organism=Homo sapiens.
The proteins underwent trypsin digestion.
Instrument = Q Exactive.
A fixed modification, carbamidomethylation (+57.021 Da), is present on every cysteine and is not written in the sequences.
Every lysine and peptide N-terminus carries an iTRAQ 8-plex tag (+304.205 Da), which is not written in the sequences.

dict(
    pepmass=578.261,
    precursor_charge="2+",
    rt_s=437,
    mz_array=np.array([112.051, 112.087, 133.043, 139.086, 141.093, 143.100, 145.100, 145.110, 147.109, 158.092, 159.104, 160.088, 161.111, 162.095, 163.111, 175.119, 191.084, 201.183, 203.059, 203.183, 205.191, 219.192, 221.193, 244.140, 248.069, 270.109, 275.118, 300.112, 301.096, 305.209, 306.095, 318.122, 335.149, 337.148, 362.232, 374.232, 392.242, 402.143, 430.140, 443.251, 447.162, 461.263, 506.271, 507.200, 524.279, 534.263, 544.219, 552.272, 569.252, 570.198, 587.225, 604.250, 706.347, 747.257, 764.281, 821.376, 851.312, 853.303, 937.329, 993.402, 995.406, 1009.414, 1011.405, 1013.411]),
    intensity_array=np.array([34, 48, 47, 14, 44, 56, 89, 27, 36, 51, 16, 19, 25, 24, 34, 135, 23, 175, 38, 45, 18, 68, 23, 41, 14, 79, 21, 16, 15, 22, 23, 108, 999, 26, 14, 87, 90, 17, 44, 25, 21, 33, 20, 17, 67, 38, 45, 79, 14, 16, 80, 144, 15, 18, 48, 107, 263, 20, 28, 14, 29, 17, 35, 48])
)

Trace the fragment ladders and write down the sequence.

For the precursor at m/z 578.261 in charge state 2+, the neutral mass is 1154.507 Da.

y series (read from the C-terminus; start 19.018, water plus a proton):
y1 175.119: +156.101 = R
y2 335.149: +160.030 = C(+57.02)
y4 507.200: +172.051 = a gap (could be D + G, in either order)
y5 604.250: +97.050 = P
y6 764.281: +160.031 = C(+57.02)
Subtracting the last y ion from MH+: 391.23 = S with the terminal +304.21

Series: b; read from: N-terminus; start: a proton (1.007):
b1 392.242: +391.235 = S with the terminal +304.21
b2 552.272: +160.030 = C(+57.02)
b4 706.347: +154.075 = a gap (could be G + P, in either order)
b5 821.376: +115.029 = D
Final b -> MH+ less water: 316.13 = a gap (could be C(+57.02) + R, in either order)

Across the two ladders, b 706.347 to the complement of y 507.200: 57.03 = G

The spectrum matches SCPGDCR, whose calculated mass is 1154.512 Da.

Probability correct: 99%
Peaks accounted for:
112.09,imm. R-NH3
133.04,imm. C(cam)
158.09,y1-NH3
175.12,y1
270.11,PGD internal
318.12,y2-NH3
335.15,y2
392.24,b1
430.14,CPGD internal
507.20,y4
524.28,a2
534.26,b2-H2O
552.27,b2
569.25,precursor-H2O++
587.23,y5-NH3
604.25,y5
706.35,b4
747.26,y6-NH3
764.28,y6
821.38,b5